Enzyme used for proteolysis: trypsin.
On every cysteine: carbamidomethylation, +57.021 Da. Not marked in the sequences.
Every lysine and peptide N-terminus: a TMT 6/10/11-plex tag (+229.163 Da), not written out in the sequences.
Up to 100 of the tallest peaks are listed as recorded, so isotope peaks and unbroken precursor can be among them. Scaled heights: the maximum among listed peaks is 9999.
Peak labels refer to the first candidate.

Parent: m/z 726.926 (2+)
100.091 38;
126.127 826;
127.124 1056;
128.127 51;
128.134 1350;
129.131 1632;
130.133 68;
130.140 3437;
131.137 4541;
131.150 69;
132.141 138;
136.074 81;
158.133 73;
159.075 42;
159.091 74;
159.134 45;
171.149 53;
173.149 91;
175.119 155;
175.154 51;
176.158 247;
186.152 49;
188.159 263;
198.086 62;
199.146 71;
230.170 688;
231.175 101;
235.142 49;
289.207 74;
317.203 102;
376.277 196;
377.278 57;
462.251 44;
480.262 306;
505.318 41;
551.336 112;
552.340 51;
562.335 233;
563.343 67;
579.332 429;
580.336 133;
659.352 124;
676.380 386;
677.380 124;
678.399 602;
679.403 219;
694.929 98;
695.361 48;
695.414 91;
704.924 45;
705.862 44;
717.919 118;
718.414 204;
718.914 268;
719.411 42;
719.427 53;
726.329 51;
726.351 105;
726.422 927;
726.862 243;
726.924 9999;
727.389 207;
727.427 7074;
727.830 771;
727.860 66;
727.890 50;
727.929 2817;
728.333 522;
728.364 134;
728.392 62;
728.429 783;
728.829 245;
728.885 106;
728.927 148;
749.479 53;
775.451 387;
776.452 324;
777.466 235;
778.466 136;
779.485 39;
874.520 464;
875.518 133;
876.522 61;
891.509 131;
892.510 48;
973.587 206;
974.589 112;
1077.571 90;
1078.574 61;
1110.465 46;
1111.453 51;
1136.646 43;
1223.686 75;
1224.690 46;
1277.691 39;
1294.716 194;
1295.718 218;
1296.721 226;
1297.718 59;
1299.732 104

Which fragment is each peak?
y1 +K = 376.277 | y2 +E = 505.318 | y3 +G = 562.335 | y4 +N = 676.380 | y5 +V = 775.451 | y6 +V = 874.520 | y7 +V = 973.587 | y8 +Y = 1136.646 | b1 +S = 317.203 | b2 +Y = 480.262 | b3 +V = 579.332 | b4 +V = 678.399 | b5 +V = 777.466 | b6 +N = 891.509 | b8 +GE = 1077.571 | y4-NH3 = 659.352 | b2-H2O = 462.251 | a1 = 289.207 | a3 = 551.336 | a5 = 749.479 | precursor-H2O 2+ = 717.919 | precursor-NH3 2+ = 718.414 | precursor 2+ = 726.924 | imm(Y) = 136.074 | intact tag = 230.170 | reporter ion = 126.127 | reporter ion = 127.124 | reporter ion = 128.127 | reporter ion = 128.134 | reporter ion = 129.131 | reporter ion = 130.133 | reporter ion = 130.140 | reporter ion = 131.137 | reporter ion = 131.150 | reporter ion 13C = 132.141 | intact tag 13C = 231.175 | y1 13C = 377.278 | a3 13C = 552.340 | y3 13C = 563.343 | b3 13C = 580.336 | y4 13C = 677.380 | b4 13C = 679.403 | precursor-NH3 2+ 13C = 718.914 | precursor-NH3 2+ 13C2 = 719.411 | precursor 2+ 13C = 727.427 | y5 13C = 776.452 | b5 13C = 778.466 | y6 13C = 875.518 | y6 13C2 = 876.522 | b6 13C = 892.510 | y7 13C = 974.589 | b8 13C = 1078.574

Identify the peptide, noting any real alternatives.
SYVVVNGEK, 0.99

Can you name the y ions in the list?
y1, y2, y3, y4, y5, y6, y7 and y8.